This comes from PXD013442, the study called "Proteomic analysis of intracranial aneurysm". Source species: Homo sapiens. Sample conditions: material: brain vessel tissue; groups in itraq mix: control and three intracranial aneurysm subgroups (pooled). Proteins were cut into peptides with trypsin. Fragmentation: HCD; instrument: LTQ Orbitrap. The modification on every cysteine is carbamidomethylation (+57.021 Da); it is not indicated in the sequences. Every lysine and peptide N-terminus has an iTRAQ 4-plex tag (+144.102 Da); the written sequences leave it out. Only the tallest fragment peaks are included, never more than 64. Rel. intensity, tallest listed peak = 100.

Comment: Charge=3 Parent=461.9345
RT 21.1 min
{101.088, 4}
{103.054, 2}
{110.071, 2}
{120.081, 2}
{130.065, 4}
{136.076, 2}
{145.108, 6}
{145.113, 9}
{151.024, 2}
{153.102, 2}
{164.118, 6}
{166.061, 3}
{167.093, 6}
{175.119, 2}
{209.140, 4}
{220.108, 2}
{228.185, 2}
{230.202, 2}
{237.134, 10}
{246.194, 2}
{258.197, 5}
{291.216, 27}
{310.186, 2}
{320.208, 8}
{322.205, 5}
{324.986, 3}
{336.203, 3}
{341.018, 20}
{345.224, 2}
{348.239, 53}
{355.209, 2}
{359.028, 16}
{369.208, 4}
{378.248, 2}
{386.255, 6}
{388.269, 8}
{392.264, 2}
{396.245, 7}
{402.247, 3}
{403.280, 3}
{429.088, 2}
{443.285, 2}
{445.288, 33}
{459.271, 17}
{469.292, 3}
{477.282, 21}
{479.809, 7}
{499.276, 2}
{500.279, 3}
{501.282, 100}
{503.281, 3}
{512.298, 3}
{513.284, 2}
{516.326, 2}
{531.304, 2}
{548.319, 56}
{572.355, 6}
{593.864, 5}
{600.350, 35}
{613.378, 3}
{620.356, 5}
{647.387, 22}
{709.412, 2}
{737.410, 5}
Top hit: LQDVHVAEGK
Probability correct: 0.99
Modifications: only the fixed ones
Elemental formula: C55[13C]6H102N16[15N]2O18
Calculated monoisotopic mass: 1382.7761 Da
Error: +4.0 ppm
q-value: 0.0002
Species: Homo sapiens
Precursor neutral mass: 1382.782 Da
Residues whose order the peaks leave open: none
Annotated peaks:
{101.088, 4} (unknown)
{103.054, 2} (unknown)
{110.071, 2} (H immonium)
{120.081, 2} (unknown)
{130.065, 4} (unknown)
{136.076, 2} (unknown)
{145.108, 6} (unknown)
{145.113, 9} (unknown)
{151.024, 2} (unknown)
{153.102, 2} (unknown)
{164.118, 6} (unknown)
{166.061, 3} (unknown)
{167.093, 6} (unknown)
{175.119, 2} (unknown)
{209.140, 4} (int. VH-CO)
{220.108, 2} (unknown)
{228.185, 2} (unknown)
{230.202, 2} (a1)
{237.134, 10} (int. VH)
{246.194, 2} (unknown)
{258.197, 5} (b1)
{291.216, 27} (y1)
{310.186, 2} (unknown)
{320.208, 8} (unknown)
{322.205, 5} (unknown)
{324.986, 3} (unknown)
{336.203, 3} (int. VHV)
{341.018, 20} (unknown)
{345.224, 2} (unknown)
{348.239, 53} (y2)
{355.209, 2} (unknown)
{359.028, 16} (unknown)
{369.208, 4} (b5^2+)
{378.248, 2} (unknown)
{386.255, 6} (b2)
{388.269, 8} (unknown)
{392.264, 2} (unknown)
{396.245, 7} (unknown)
{402.247, 3} (unknown)
{403.280, 3} (unknown)
{429.088, 2} (unknown)
{443.285, 2} (unknown)
{445.288, 33} (unknown)
{459.271, 17} (y3-H2O)
{469.292, 3} (unknown)
{477.282, 21} (y3)
{479.809, 7} (unknown)
{499.276, 2} (unknown)
{500.279, 3} (unknown)
{501.282, 100} (b3)
{503.281, 3} (unknown)
{512.298, 3} (unknown)
{513.284, 2} (unknown)
{516.326, 2} (unknown)
{531.304, 2} (unknown)
{548.319, 56} (y4)
{572.355, 6} (a4)
{593.864, 5} (unknown)
{600.350, 35} (b4)
{613.378, 3} (unknown)
{620.356, 5} (unknown)
{647.387, 22} (y5)
{709.412, 2} (a5)
{737.410, 5} (b5)